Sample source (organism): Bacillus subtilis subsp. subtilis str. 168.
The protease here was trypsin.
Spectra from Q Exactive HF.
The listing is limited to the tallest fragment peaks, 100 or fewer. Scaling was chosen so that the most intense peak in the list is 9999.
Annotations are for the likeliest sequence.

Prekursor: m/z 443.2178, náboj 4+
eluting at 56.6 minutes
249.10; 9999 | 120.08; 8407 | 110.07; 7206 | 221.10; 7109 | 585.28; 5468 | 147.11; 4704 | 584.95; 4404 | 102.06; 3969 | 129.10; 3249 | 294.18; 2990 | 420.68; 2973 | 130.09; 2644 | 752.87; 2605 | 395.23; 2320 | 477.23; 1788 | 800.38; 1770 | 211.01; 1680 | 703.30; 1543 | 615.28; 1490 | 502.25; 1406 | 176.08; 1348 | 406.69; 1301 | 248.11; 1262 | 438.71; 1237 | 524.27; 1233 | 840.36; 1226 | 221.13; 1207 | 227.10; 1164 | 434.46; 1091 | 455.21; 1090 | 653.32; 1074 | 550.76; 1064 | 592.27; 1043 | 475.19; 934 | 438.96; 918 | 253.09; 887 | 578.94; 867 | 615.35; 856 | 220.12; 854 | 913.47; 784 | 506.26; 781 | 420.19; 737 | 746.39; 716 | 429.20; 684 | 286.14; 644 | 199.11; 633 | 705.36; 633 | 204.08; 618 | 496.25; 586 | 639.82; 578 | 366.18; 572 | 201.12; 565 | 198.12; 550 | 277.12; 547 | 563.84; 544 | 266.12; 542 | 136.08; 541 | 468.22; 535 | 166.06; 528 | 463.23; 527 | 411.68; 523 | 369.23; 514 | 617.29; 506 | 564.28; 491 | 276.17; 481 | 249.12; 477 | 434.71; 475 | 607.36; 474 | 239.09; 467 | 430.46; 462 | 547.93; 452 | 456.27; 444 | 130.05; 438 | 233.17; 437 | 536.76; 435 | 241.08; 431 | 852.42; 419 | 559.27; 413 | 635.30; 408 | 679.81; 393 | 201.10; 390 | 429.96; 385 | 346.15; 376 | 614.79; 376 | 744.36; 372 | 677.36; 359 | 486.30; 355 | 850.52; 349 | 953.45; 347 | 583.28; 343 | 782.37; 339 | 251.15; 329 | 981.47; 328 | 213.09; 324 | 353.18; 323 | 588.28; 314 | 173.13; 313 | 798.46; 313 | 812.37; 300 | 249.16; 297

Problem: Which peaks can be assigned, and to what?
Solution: [(147.11, "y1"), (294.18, "y2"), (395.23, "y3"), (198.12, "y3^2"), (524.27, "y4"), (653.32, "y5"), (800.38, "y6"), (913.47, "y7"), (583.28, "y9^2"), (639.82, "y10^2"), (752.87, "y12^2"), (502.25, "y12^3"), (547.93, "y13^3"), (266.12, "b2"), (429.20, "b7^2"), (559.27, "b9^2"), (812.37, "b13^2"), (129.10, "y1-H2O"), (130.09, "y1-NH3"), (276.17, "y2-H2O"), (506.26, "y4-H2O"), (635.30, "y5-H2O"), (782.37, "y6-H2O"), (248.11, "b2-H2O"), (249.10, "b2-NH3"), (346.15, "b3-NH3"), (475.19, "b4-NH3"), (588.28, "b5-NH3"), (703.30, "b6-NH3"), (840.36, "b7-NH3"), (420.19, "b7-H2O^2"), (420.68, "b7-NH3^2"), (953.45, "b8-NH3"), (477.23, "b8-NH3^2"), (550.76, "b9-NH3^2"), (614.79, "b10-H2O^2"), (615.28, "b10-NH3^2"), (679.81, "b11-NH3^2"), (438.71, "prec-H2O^4"), (438.96, "prec-NH3^4"), (199.11, "internal PE-CO"), (221.13, "internal TF-CO"), (227.10, "internal PE"), (249.12, "internal TF"), (251.15, "internal HL"), (253.09, "internal DH"), (277.12, "internal FE"), (366.18, "internal LDH"), (455.21, "internal PELD"), (592.27, "internal PELDH"), (705.36, "internal PELDHL"), (102.06, "imm E"), (110.07, "imm H"), (120.08, "imm F")]

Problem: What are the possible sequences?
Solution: QHPELDHLFEETFK
Confidence: high